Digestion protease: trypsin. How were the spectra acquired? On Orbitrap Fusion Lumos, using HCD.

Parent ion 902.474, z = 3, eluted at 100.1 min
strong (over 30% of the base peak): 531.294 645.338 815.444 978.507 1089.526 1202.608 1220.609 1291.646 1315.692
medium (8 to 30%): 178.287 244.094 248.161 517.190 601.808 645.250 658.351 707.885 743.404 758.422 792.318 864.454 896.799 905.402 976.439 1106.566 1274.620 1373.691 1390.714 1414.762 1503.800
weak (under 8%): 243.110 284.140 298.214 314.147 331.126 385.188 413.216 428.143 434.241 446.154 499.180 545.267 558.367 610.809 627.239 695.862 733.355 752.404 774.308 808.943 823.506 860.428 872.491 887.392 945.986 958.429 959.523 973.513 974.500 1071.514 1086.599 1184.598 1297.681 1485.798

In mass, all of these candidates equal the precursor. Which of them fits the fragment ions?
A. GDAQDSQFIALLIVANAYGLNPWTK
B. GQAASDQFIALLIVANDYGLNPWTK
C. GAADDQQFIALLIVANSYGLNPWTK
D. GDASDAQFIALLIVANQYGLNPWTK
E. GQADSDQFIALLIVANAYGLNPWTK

Option D. For the b and y ions, the match counts are 9 for A, 7 for B, 7 for C, 29 for D and 8 for E.

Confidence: confident, 99%
Interpreted peaks: 531.294 y(4) | 815.444 y(7) | 978.507 y(8) | 1202.608 b(12) | 1220.609 y(10) | 1291.646 y(11) | 645.338 y(5) | 1089.526 b(11) | 1315.692 b(13) | 905.402 b(9) | 1390.714 y(12) | 976.439 b(10) | 248.161 y(2) | 896.799 precursor-NH3+++ | 645.250 b(7) | 1106.566 y(9) | 601.808 y(10)-H2O++ | 792.318 b(8) | 1414.762 b(14) | 1274.620 y(11)-NH3 | 517.190 b(6) | 758.422 y(6) | 1373.691 y(12)-NH3 | 244.094 b(3) | 1503.800 y(13) | 743.404 y(13)-H2O++ | 887.392 b(9)-H2O | 446.154 b(5) | 1071.514 b(11)-H2O | 428.143 b(5)-H2O | 1485.798 b(15) | 1086.599 y(19)-NH3++ | 243.110 int. NQ | 331.126 b(4) | 610.809 y(10)++ | 284.140 int. PW | 1184.598 b(12)-H2O | 958.429 b(10)-H2O | 385.188 int. PWT | 695.862 y(12)++ | 314.147 int. ANQ | 808.943 y(14)++ | 627.239 b(7)-H2O | 413.216 int. VANQ | 298.214 int. IAL | 434.241 y(3) | 774.308 b(8)-H2O | 752.404 y(13)++ | 499.180 b(6)-H2O | 1297.681 b(13)-H2O